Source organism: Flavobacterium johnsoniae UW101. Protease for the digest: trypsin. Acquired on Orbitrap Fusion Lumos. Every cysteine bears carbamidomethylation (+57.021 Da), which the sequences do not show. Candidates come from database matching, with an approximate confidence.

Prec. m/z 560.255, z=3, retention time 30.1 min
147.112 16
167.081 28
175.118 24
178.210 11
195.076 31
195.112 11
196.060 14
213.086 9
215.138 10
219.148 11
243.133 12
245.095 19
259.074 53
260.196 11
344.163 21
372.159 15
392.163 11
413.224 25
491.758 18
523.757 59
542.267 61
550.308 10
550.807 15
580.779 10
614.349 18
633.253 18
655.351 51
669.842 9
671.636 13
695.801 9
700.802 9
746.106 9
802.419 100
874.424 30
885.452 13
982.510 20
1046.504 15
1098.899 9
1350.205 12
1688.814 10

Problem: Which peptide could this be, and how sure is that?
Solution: EM[Oxidation]IENPM[Oxidation]FIETHR
Match confidence: 99%
Other candidates: none in contention

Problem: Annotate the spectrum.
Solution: [(175.118, "y1"), (413.224, "y3"), (542.267, "y4"), (655.351, "y5"), (802.419, "y6"), (1046.504, "y8"), (523.757, "y8++"), (580.779, "y9++"), (633.253, "b5"), (885.452, "y7-CH4SO"), (982.510, "y8-CH4SO"), (491.758, "y8-CH4SO++"), (213.086, "b2-CH4SO"), (259.074, "b2-H2O"), (372.159, "b3-H2O"), (215.138, "internal-IE-CO"), (243.133, "internal-IE"), (245.095, "internal-PM[Oxidation]"), (392.163, "internal-PM[Oxidation]F")]

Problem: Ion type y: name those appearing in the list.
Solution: y1, y3, y4, y5, y6, y8 and y9.

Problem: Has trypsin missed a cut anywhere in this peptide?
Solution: Missed cleavages: none.